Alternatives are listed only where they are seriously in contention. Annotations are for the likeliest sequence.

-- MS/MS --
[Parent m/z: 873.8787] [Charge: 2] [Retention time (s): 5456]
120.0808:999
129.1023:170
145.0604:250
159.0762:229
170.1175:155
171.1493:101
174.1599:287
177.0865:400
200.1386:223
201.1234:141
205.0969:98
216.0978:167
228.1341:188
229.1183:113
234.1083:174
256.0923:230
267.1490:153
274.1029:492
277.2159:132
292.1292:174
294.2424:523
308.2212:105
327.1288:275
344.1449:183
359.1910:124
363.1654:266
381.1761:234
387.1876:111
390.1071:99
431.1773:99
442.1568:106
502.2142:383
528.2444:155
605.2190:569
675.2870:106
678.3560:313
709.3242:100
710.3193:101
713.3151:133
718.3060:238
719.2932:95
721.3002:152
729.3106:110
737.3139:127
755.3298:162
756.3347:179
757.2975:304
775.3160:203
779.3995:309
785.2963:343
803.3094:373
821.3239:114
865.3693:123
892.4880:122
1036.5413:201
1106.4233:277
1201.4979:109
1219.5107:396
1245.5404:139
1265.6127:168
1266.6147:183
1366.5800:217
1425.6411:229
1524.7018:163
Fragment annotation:
177.0865 → y2 +SA
234.1083 → y3 +G
381.1761 → y4 +F
528.2444 → y5 +F
1245.5404 → y11
159.0762 → b2 +AS
274.1029 → b3 +D
387.1876 → b4 +L
502.2142 → b5 +D
713.3151 → b7 +PN
1106.4233 → b10 +DYD
1219.5107 → b11 +I
1366.5800 → b12 +F
216.0978 → y3-H2O
363.1654 → y4-H2O
256.0923 → b3-H2O
1201.4979 → b11-H2O
359.1910 → a4
865.3693 → prec-NH3++
292.1292 → internal FGS
327.1288 → internal DPN
344.1449 → internal DLD
431.1773 → internal SDLD
442.1568 → internal DPND
605.2190 → internal PNDYD
718.3060 → internal PNDYDI
120.0808 → immonium F
Likeliest peptide: ASDLDPNDYDIFFGSA - 99%
Precursor mass error: +0.5 ppm | Matched intensity: 50% | Source protein: Glyoxalase 3 (GLX3, Q5AF03) | Location: 89-104 | Protein's organism: Candida albicans | Specificity: one end was not made by the enzyme

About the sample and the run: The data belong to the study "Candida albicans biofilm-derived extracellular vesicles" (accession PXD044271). Material from Candida albicans was analysed. Recorded for this sample: strain: SC5314; material: biofilm-derived extracellular vesicles; medium: RPMI 1640 with HEPES; time: 48 h biofilm growth. The proteins had been digested by trypsin. Which instrument? Q Exactive HF.